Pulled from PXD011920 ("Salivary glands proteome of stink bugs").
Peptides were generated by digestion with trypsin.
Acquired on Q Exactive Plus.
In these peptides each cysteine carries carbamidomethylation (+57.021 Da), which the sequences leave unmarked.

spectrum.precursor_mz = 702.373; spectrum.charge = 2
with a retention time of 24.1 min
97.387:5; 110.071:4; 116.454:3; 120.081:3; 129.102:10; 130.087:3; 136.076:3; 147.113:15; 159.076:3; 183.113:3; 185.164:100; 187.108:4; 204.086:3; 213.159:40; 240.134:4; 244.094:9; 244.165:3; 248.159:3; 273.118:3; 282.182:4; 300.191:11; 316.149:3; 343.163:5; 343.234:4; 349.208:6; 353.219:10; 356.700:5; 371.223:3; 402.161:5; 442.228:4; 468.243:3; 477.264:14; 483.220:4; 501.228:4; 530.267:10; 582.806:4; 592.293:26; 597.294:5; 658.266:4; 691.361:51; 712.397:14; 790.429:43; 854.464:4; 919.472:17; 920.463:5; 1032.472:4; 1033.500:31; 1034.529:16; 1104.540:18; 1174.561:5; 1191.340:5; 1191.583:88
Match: LVSANEVVDQTTK
Probability: 0.99
Modifications: none; Chemical formula: C59H102N16O23; Order not shown by the fragments: L1-V2, A4-N5
Annotated peaks:
m/z 147.113: y1
m/z 248.159: y2
m/z 349.208: y3
m/z 477.264: y4
m/z 592.293: y5
m/z 691.361: y6
m/z 790.429: y7
m/z 919.472: y8
m/z 1104.540: y10
m/z 1191.583: y11
m/z 213.159: b2
m/z 300.191: b3
m/z 129.102: y1-H2O
m/z 130.087: y1-NH3
m/z 1174.561: y11-NH3
m/z 282.182: b3-H2O
m/z 353.219: b4-H2O
m/z 468.243: b5-NH3
m/z 185.164: a2
m/z 159.076: internal SA
m/z 187.108: internal VS
m/z 244.094: internal NE
m/z 273.118: internal SAN
m/z 343.163: internal NEV
m/z 402.161: internal SANE
m/z 442.228: internal NEVV